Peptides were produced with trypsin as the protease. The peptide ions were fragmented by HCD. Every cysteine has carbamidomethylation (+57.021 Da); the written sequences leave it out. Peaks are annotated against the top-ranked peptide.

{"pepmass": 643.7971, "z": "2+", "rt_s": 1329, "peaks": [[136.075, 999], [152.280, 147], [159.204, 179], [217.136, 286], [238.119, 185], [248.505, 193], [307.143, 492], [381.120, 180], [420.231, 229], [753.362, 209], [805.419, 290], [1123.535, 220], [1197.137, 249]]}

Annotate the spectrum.
307.14 (y2), 420.23 (y3), 805.42 (y7), 1123.54 (y10), 381.12 (b3), 136.08 (imm(Y))

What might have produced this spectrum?
YGCTGNTLICK
Probability correct: 99%

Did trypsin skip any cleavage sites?
The peptide contains none.